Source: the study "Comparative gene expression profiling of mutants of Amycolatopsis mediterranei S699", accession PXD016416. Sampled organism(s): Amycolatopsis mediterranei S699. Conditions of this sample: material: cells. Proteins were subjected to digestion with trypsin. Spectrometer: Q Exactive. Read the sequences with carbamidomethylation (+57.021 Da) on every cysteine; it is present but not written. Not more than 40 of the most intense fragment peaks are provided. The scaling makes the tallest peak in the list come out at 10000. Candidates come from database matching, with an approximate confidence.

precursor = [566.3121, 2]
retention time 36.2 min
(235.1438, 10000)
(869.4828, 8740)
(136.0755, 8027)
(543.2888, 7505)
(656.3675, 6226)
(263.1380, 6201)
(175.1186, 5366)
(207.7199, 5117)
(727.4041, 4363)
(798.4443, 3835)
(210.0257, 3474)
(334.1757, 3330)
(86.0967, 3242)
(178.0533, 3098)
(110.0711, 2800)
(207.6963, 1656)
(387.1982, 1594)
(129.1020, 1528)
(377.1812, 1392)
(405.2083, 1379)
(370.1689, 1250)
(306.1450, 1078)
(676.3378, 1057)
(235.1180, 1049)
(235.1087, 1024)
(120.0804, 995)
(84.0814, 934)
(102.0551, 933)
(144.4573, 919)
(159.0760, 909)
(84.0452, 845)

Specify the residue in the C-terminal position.
R, arginine.

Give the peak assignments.
175.1186: y1 +R
387.1982: y3 +PD
543.2888: y5 +GV
656.3675: y6 +I
727.4041: y7 +A
798.4443: y8 +A
869.4828: y9 +A
263.1380: b2 +VY
334.1757: b3 +A
405.2083: b4 +A
370.1689: y3-NH3
235.1438: a2
235.1087: internal YA
306.1450: internal YAA
377.1812: internal YAAA
86.0967: immonium L/I
136.0755: immonium Y

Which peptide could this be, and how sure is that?
VYAAAIGVPDR, confident

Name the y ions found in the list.
y1, y3, y5, y6, y7, y8 and y9.

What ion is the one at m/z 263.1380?
The peak at m/z 263.1380 belongs to b2, i.e. the first 2 residues (VY), charge 1+.

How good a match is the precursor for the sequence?
Referenced to the computed m/z of 566.3115, the error is +1.1 ppm.